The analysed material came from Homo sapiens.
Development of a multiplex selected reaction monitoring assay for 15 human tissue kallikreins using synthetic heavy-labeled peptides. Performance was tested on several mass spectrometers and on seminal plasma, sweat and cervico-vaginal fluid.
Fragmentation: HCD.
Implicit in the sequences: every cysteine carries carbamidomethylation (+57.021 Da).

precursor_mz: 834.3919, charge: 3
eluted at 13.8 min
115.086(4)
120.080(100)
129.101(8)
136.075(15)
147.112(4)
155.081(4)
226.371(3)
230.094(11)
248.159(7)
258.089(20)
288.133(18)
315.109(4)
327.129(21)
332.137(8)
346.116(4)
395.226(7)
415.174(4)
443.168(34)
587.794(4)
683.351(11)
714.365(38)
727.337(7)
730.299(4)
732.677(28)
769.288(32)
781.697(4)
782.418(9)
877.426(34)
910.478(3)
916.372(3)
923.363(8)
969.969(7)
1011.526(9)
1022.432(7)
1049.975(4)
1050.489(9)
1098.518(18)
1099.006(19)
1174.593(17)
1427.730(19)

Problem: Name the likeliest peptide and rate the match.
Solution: GTFPCGQPNDPGVYTQVCKFTK
Posterior probability: 99%

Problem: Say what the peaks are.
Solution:
immonium F 120.080
y(1)-H2O 129.101
immonium Y 136.075
y(1) 147.112
internal PG 155.081
internal PC-CO 230.094
y(2) 248.159
internal PC 258.089
b(3)-H2O 288.133
internal PCG 315.109
internal PND 327.129
internal CGQ 346.116
y(3) 395.226
internal PCGQ 443.168
y(9)(2+) 587.794
y(5) 683.351
y(12)(2+) 714.365
b(7)-H2O 730.299
y(19)(3+) 732.677
y(20)(3+) 781.697
y(6) 782.418
y(15)(2+) 877.426
y(7) 910.478
y(17)(2+) 969.969
y(8) 1011.526
y(18)(2+) 1049.975
y(19)(2+) 1098.518
y(9) 1174.593
y(12) 1427.730